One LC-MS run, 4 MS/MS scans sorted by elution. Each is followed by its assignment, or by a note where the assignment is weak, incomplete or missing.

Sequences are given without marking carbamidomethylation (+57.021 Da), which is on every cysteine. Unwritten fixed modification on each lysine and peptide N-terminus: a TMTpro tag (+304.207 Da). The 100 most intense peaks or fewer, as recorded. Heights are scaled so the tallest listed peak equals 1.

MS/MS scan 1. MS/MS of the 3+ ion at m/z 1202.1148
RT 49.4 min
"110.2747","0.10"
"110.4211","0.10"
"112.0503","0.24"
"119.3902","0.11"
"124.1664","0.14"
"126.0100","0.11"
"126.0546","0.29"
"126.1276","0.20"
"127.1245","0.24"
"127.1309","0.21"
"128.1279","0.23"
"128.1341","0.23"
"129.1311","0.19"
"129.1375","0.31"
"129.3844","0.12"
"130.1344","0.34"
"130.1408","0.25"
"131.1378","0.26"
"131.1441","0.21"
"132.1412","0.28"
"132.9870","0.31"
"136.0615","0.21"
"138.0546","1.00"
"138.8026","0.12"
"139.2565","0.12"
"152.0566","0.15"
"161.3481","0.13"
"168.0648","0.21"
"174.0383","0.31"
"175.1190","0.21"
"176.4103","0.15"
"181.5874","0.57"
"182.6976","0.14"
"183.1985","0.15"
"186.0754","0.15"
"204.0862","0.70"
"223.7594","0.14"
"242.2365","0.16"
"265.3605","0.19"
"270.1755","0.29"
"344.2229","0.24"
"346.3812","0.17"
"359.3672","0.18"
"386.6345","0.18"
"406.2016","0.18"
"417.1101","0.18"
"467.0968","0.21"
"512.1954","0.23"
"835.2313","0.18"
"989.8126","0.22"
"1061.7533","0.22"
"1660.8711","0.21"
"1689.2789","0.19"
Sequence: unidentified

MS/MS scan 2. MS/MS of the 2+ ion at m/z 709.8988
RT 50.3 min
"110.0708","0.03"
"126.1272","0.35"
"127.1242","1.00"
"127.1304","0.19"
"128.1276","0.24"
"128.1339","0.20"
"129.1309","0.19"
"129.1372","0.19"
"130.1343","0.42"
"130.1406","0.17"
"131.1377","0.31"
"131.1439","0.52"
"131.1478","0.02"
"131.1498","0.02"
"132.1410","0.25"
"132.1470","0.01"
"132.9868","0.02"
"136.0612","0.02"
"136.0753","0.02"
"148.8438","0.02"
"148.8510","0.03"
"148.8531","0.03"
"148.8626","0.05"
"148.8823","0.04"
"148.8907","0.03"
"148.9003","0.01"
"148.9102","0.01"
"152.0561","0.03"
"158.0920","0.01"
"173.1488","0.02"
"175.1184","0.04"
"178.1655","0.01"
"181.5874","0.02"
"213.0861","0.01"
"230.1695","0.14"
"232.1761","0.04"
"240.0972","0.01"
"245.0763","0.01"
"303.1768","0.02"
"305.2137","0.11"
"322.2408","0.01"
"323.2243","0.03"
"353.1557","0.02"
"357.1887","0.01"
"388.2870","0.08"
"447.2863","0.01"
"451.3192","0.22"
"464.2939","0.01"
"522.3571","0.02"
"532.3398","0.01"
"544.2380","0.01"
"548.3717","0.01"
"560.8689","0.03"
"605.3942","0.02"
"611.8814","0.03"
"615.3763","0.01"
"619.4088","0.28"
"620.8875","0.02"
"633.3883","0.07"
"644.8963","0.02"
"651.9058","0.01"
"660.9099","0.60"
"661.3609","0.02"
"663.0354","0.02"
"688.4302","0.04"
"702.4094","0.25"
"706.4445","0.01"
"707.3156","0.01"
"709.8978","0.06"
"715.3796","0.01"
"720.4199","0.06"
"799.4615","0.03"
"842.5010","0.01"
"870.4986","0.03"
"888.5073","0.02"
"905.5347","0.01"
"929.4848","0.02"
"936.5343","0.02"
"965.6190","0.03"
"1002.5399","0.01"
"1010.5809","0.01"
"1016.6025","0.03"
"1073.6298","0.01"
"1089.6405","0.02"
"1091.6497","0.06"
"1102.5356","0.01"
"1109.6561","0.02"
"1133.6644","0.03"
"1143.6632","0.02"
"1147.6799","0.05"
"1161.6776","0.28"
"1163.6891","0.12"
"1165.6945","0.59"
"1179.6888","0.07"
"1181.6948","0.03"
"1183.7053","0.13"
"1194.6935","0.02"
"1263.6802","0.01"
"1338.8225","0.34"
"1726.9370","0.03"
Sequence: QSIS(ph)PAK, 0.60
Interpreted peaks: tag reporter 127.12, parent-H3PO4++ 660.91, tag reporter 131.14, tag reporter 130.13, tag reporter 126.13, tag reporter 131.14, y(3)+ 619.41, b(4)-H3PO4+ 702.41, tag reporter 132.14, tag reporter 128.13, y(1)+ 451.32, tag reporter 128.13, tag reporter 129.14, tag reporter 127.13, tag reporter 129.13, tag reporter 130.14, intact tag 305.21, b(3)+ 633.39, parent++ 709.90, y(4)-H3PO4+ 688.43, b(5)-H3PO4+ 799.46, b(6)-H3PO4+ 870.50, y(2)+ 522.36, tag reporter 131.15, a(3)+ 605.39, tag reporter 131.15, b(3)-H2O+ 615.38, tag reporter 132.15

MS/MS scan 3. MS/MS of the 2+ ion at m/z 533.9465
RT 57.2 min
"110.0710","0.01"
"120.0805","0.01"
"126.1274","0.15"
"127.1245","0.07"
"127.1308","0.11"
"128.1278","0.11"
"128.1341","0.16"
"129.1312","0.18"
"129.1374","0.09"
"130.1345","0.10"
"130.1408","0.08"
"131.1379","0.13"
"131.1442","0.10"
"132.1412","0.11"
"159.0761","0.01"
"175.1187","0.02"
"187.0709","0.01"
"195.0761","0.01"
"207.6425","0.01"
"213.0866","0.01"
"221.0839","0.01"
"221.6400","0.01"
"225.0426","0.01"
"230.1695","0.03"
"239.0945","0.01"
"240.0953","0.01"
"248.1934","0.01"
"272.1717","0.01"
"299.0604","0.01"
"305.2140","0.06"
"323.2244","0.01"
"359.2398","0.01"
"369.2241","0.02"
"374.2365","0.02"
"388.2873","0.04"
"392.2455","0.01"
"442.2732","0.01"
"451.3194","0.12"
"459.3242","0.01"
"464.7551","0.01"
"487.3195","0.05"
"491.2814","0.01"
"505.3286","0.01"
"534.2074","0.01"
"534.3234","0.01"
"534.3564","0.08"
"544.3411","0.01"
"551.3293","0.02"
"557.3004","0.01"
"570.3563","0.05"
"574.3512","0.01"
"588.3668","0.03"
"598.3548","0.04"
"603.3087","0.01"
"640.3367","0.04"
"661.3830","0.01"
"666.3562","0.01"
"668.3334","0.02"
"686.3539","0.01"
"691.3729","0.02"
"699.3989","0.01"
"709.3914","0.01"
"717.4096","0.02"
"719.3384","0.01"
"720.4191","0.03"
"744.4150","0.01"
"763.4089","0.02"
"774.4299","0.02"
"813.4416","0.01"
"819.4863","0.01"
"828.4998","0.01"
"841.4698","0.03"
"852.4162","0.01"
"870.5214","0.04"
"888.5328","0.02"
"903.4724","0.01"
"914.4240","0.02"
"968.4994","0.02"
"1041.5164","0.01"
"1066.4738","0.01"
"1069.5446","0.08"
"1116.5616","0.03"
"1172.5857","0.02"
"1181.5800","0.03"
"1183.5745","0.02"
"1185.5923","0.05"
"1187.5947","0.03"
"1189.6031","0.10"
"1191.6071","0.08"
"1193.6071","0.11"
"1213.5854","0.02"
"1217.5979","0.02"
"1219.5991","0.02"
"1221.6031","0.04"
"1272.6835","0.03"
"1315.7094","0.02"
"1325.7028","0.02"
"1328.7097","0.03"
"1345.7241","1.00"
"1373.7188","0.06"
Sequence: not identified

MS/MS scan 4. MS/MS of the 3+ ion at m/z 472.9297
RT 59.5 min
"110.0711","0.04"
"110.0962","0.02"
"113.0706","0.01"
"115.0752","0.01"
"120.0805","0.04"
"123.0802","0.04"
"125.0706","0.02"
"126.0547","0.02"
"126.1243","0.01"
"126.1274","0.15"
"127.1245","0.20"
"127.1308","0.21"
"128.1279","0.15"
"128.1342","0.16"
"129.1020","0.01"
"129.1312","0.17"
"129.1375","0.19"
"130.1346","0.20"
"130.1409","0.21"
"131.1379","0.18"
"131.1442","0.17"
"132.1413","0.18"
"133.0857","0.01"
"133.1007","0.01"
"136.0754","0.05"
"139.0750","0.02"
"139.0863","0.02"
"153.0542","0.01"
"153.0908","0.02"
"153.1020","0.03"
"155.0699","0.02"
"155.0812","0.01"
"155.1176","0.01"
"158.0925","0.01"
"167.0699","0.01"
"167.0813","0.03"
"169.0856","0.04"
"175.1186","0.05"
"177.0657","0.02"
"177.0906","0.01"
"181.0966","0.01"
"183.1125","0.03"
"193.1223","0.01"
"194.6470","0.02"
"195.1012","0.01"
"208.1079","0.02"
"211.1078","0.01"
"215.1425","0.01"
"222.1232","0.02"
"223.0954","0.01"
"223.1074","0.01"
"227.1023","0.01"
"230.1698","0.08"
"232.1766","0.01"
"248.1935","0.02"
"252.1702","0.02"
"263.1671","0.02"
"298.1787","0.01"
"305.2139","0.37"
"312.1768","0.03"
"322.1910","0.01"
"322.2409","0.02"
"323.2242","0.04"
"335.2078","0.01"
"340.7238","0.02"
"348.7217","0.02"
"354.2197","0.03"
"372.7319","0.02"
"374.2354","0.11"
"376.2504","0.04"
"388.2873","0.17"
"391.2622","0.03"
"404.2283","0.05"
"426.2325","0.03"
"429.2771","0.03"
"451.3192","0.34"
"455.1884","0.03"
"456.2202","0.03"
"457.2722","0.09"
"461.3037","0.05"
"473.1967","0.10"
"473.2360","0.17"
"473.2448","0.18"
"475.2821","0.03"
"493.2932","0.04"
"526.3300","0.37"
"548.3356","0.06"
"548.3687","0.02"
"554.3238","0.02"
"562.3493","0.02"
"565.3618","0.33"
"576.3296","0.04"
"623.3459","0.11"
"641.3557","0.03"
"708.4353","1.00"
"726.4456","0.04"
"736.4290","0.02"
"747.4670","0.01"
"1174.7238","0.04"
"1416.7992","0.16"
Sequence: unassigned

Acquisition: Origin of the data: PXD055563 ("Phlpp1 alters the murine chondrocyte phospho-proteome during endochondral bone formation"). This one is from Mus musculus. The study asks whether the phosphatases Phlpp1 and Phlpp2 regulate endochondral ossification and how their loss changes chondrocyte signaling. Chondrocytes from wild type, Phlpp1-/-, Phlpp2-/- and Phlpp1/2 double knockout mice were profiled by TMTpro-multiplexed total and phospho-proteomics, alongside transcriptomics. Sample details: material: chondrocytes; extract: phosphopeptide enriched (Fe-NTA); fraction: 12. For digestion, trypsin was used. Spectrometer: Orbitrap Fusion Lumos.